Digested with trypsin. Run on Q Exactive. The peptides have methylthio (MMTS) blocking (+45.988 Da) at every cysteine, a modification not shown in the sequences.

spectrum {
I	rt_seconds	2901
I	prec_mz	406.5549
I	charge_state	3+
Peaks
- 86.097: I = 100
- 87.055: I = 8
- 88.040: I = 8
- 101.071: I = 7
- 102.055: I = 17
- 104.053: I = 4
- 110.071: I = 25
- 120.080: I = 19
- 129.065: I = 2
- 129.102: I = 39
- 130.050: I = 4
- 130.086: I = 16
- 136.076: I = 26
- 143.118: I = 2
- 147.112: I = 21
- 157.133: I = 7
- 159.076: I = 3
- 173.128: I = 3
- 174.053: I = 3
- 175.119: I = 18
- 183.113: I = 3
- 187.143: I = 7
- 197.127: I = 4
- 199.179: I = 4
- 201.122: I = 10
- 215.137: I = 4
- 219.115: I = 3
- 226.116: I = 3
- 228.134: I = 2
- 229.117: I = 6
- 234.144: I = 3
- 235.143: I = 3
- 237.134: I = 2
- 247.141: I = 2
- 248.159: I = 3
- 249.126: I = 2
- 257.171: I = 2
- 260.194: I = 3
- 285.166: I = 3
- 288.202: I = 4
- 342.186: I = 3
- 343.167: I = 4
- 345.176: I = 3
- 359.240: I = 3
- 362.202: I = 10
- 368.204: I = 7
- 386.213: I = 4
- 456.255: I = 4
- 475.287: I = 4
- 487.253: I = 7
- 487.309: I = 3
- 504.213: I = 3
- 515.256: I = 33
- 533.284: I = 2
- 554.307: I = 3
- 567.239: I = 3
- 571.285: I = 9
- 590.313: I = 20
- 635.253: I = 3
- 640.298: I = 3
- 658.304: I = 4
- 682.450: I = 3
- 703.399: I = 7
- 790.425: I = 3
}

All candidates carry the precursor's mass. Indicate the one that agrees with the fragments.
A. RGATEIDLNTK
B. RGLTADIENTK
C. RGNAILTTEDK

RGATEIDLNTK, listed as A.

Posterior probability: 99%
Interpreted peaks:
immonium L/I 86.097
immonium N 87.055
immonium D 88.040
int. GA-CO 101.071
immonium E 102.055
int. GA 129.065
y1-H2O 129.102
y1-NH3 130.086
y1 147.112
int. ID-CO 201.122
int. LN 228.134
int. ID 229.117
y2 248.159
b5-H2O++ 249.126
a3 257.171
b3 285.166
y3-NH3 345.176
y3 362.202
b4-H2O 368.204
b4 386.213
y4 475.287
b5 515.256
y5 590.313
y6 703.399